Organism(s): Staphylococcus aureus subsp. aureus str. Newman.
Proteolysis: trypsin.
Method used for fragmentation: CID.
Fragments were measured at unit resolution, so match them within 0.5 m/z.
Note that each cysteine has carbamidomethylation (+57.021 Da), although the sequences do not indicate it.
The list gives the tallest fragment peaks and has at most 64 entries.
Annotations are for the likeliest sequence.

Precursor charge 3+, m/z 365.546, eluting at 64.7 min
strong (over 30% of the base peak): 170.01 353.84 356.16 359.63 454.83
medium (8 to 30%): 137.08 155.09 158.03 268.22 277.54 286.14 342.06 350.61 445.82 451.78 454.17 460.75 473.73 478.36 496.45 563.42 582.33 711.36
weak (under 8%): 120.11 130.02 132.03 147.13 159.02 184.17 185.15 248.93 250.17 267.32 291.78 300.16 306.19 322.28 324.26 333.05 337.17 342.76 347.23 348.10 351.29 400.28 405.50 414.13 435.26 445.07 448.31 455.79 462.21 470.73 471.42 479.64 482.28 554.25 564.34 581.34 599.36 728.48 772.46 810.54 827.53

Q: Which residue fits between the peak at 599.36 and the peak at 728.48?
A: The difference is 129.12, which corresponds to glutamate (E), residue mass 129.04.

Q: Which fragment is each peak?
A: 120.11 is imm(F) | 137.08 is y1-H2O | 155.09 is y1 | 250.17 is y2-H2O | 268.22 is y2 | 300.16 is b4^2 | 306.19 is b2-NH3 | 322.28 is y5^2 | 356.16 is b5-H2O^2 or b5-NH3^2 | 359.63 is precursor-H2O^3 | 445.82 is y7-H2O^2 | 454.83 is y7^2 | 470.73 is b7^2 | 496.45 is y4 | 599.36 is b4 | 728.48 is b5 | 772.46 is y6 | 827.53 is b6

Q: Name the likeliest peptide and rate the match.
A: WK[Label:13C(6)15N(2)]EFEVIK[Label:13C(6)15N(2)] 0.99

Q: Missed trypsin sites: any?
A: None.